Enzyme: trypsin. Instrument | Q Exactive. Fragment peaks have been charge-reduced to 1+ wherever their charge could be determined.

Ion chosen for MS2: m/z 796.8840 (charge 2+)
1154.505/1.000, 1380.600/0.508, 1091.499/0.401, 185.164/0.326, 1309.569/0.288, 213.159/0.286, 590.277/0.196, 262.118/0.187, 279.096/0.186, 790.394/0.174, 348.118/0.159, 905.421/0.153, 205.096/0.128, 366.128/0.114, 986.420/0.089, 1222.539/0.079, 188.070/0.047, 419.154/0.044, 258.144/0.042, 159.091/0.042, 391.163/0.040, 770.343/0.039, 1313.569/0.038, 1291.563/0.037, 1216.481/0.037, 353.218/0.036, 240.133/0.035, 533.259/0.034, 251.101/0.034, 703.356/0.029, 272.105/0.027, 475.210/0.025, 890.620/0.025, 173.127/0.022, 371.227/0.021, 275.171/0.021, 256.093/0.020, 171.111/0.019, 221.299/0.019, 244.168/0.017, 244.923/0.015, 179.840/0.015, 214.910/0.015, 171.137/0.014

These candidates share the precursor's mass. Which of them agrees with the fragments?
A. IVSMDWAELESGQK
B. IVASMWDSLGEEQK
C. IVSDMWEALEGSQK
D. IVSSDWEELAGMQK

B, sequence IVASMWDSLGEEQK.

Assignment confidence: confident
Fragment ions: 275.171 y2 | 533.259 y4 | 590.277 y5 | 703.356 y6 | 790.394 y7 | 905.421 y8 | 1091.499 y9 | 1222.539 y10 | 1309.569 y11 | 1380.600 y12 | 213.159 b2 | 371.227 b4 | 258.144 y2-NH3 | 1291.563 y11-H2O | 353.218 b4-H2O | 185.164 a2 | 171.111 int VA | 159.091 imm. W